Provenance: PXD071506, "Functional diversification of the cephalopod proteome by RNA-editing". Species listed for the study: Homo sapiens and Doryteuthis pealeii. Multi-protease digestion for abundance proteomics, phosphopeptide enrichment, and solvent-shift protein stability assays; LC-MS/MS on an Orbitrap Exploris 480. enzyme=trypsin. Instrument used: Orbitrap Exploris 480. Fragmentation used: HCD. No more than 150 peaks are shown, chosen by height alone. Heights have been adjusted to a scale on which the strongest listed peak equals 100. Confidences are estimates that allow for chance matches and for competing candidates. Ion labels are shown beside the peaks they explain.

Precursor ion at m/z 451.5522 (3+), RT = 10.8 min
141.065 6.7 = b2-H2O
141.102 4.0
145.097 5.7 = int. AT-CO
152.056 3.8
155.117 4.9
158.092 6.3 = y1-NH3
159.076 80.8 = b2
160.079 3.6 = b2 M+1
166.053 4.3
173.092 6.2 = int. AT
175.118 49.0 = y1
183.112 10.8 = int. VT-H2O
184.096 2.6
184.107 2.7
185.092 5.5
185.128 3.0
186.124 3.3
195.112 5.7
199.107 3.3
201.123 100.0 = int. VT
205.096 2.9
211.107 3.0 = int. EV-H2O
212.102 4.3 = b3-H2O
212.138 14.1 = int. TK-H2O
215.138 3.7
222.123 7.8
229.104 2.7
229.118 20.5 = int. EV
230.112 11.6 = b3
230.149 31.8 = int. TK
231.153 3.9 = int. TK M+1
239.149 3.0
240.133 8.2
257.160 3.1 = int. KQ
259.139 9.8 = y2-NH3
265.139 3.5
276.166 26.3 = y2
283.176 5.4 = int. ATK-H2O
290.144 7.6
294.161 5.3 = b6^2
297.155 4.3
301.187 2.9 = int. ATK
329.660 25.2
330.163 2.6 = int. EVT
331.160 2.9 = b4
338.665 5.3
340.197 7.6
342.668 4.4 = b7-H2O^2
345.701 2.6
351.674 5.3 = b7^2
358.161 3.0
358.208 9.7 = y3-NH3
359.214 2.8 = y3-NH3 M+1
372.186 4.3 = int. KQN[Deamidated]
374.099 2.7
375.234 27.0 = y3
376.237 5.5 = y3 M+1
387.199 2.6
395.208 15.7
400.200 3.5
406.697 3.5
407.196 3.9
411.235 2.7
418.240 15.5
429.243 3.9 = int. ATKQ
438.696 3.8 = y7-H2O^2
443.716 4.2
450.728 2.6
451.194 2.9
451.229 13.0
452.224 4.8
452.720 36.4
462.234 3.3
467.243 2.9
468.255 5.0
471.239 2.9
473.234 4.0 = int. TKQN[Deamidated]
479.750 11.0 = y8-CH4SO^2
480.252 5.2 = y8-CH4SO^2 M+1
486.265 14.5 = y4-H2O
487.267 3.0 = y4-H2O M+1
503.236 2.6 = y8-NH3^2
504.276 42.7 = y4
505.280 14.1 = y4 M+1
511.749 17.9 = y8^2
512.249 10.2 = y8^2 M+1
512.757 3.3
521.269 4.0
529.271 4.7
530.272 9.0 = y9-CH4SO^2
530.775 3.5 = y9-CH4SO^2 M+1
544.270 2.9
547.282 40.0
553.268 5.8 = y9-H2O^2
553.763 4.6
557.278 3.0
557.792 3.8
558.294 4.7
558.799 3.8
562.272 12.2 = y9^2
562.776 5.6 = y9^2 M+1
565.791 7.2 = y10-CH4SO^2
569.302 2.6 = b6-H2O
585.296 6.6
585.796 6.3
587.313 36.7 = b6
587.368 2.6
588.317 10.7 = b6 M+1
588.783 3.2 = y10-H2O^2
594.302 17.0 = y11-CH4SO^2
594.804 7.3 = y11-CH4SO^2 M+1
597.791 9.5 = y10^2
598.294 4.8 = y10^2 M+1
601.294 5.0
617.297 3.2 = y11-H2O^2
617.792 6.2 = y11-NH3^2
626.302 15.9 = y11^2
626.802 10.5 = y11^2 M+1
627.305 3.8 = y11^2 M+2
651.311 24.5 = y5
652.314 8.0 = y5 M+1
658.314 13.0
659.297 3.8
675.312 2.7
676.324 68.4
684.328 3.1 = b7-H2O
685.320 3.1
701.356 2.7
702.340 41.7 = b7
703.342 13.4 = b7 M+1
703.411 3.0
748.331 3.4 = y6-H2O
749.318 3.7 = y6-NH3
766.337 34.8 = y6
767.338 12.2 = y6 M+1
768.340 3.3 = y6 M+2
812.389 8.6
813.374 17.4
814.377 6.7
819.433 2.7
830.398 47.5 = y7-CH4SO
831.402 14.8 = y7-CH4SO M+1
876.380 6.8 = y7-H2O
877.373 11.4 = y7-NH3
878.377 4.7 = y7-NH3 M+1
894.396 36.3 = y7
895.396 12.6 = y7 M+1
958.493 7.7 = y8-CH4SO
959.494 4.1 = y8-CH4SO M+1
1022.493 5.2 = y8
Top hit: TGATKQN[Deamidated]M[Oxidation]EVTR - 0.99
Chemical formula: C53H93N17O22S; Precursor mass error: -4.0 ppm; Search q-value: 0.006